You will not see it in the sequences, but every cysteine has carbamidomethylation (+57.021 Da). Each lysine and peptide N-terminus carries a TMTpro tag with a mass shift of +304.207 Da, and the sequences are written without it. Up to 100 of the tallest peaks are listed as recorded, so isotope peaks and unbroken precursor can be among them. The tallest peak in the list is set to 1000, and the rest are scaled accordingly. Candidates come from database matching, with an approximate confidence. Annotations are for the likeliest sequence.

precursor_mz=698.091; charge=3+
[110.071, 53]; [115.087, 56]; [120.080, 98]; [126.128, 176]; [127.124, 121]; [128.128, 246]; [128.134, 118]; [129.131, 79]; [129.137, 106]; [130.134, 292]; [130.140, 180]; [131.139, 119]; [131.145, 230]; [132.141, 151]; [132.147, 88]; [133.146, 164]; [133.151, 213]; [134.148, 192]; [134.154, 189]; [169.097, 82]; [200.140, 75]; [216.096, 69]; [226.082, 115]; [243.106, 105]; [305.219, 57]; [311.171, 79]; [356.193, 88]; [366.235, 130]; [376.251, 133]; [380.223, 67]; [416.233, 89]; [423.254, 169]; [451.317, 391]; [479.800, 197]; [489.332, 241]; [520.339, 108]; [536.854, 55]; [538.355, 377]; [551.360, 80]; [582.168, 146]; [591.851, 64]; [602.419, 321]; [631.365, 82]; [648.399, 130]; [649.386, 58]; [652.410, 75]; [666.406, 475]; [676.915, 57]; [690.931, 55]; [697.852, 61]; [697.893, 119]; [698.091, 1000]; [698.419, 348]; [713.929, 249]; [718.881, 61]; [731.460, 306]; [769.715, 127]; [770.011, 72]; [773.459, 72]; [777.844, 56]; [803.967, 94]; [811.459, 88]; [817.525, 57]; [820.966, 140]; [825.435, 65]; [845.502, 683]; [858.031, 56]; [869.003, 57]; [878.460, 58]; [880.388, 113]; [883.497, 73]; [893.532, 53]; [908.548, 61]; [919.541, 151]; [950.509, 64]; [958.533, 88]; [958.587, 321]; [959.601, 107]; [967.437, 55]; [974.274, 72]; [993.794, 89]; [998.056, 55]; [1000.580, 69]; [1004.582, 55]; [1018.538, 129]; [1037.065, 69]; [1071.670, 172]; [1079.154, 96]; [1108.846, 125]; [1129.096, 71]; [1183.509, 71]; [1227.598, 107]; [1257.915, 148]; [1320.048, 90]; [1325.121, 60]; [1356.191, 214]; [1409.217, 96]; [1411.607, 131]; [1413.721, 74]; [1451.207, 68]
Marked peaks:
- 126.128: tag reporter
- 127.124: tag reporter
- 128.128: tag reporter
- 128.134: tag reporter
- 129.131: tag reporter
- 129.137: tag reporter
- 130.134: tag reporter
- 130.140: tag reporter
- 131.139: tag reporter
- 131.145: tag reporter
- 132.141: tag reporter
- 132.147: tag reporter
- 133.146: tag reporter
- 133.151: tag reporter
- 134.148: tag reporter
- 134.154: tag reporter
- 356.193: int LQN
- 376.251: b1
- 451.317: y1
- 489.332: b2
- 520.339: y2-H2O
- 538.355: y2
- 602.419: b3
- 648.399: y3-H2O
- 649.386: y3-NH3
- 666.406: y3
- 698.091: parent+++
- 698.419: parent+++ M+1
- 731.460: b4
- 845.502: b5
- 893.532: y5
- 958.587: b6
- 1004.582: y6-NH3
- 1071.670: b7
Best hit: ALLENLLQNIQSK - confident
Modified residues: only the fixed ones
Formula: C81[13C]14H164N20[15N]4O27
Calculated monoisotopic mass: 2091.2549 Da
Cleavages seen: 11 of 12
From protein: Inositol polyphosphate 4-phosphatase type II (INPP4B, O15327)
Location: 804-816
Precursor neutral mass: 2091.251 Da
Order not shown by the fragments: N9-I10

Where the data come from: organism=Homo sapiens. The enzyme used for digestion was trypsin. The measurements used Orbitrap Astral as the mass spectrometer and HCD for fragmentation.